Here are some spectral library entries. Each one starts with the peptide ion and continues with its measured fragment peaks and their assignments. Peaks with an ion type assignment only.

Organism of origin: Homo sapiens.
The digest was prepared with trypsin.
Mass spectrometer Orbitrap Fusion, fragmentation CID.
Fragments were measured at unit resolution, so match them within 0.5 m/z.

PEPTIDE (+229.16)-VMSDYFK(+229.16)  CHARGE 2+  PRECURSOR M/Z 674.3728
BEGIN PEAKS
665.52[100] (prec-H2O^2)
662.55[92] (b4)
686.72[75] (y3)
1019.64[50] (y6)
888.57[26] (y5)
376.36[26] (y1)
329.33[22] (b1)
523.53[17] (y2)
460.34[15] (b2)
825.34[13] (b5)
301.30[13] (a1)
801.44[12] (y4)
547.39[9] (b3)
634.38[7] (a4)
644.33[7] (b4-H2O)
END PEAKS
Confidence in the match: very strong, 99%

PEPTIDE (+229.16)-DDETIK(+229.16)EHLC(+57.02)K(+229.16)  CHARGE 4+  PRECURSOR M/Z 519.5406
BEGIN PEAKS
645.58[100] (b7^2)
476.60[67] (b8^3)
714.10[50] (b8^2)
536.32[48] (y2)
649.32[26] (y3)
581.05[25] (b6^2)
376.31[19] (y1)
496.43[17] (y8^3)
539.55[16] (y9^3)
460.23[12] (b2)
325.35[12] (y3^2)
537.35[11] (y2 13C)
589.20[8] (b3)
650.42[8] (y3 13C)
690.25[5] (b4)
377.37[4] (y1 13C)
691.29[2] (b4 13C)
345.28[2] (b1)
590.25[2] (b3 13C)
END PEAKS
Confidence in the match: very strong, 99%